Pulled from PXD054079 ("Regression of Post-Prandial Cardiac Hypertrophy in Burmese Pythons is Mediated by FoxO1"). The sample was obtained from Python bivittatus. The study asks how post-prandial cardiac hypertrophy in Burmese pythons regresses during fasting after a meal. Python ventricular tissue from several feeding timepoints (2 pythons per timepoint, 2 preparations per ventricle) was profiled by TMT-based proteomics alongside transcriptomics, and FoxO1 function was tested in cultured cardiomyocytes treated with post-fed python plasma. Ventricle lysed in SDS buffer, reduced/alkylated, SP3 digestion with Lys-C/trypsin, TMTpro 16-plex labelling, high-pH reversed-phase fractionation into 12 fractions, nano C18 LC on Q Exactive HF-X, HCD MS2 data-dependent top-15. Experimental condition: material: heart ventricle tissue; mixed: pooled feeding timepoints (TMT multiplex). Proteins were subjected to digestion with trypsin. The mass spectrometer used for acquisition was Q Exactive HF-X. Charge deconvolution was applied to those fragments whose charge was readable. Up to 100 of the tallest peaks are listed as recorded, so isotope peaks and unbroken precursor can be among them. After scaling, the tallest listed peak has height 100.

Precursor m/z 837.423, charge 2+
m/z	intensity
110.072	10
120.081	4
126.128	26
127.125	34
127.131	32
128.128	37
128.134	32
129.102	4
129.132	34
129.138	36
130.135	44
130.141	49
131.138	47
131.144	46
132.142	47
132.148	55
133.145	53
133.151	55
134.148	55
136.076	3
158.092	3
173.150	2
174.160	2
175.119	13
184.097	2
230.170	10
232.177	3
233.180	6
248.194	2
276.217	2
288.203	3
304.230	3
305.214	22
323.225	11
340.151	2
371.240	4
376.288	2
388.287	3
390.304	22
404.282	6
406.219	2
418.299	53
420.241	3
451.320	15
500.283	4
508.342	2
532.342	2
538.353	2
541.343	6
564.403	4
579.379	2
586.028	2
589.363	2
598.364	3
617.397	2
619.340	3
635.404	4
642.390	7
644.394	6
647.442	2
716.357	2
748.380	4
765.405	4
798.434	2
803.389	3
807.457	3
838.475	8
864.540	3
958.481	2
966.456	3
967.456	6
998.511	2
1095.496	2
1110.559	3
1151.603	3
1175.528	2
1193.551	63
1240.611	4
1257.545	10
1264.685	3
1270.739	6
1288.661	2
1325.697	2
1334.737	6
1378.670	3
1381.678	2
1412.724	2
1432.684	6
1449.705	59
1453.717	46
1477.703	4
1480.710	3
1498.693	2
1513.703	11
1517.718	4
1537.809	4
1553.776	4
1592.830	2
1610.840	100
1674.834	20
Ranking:
  (+304.21)-LPEYSSEEIM(+15.99)R, confident, 98%
Mods: a TMTpro tag on the N-terminus and oxidation on M10
Elemental formula: C66[13C]7H117N15[15N]2O25S
Calculated mass: 1672.8303 Da
Explained intensity: 60%
Cleavages seen: 5 of 10
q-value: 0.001
Organism: Python bivittatus
Matched peaks: y1 = 175.119 | b1 = 418.299 | b3 = 644.394 | b4 = 807.457 | b7 = 1110.559 | y1-NH3 = 158.092 | y3-CH4SO = 371.240 | y4-CH4SO = 500.283 | y6-CH4SO = 716.357 | y7-CH4SO = 803.389 | y8-CH4SO = 966.456 | y9-CH4SO = 1095.496 | a1 = 390.304 | Imm-Y = 136.076 | whole tag = 305.214 | tag reporter = 126.128 | tag reporter = 127.125 | tag reporter = 127.131 | tag reporter = 128.128 | tag reporter = 128.134 | tag reporter = 129.132 | tag reporter = 129.138 | tag reporter = 130.135 | tag reporter = 130.141 | tag reporter = 131.138 | tag reporter = 131.144 | tag reporter = 132.142 | tag reporter = 132.148 | tag reporter = 133.145 | tag reporter = 133.151 | tag reporter = 134.148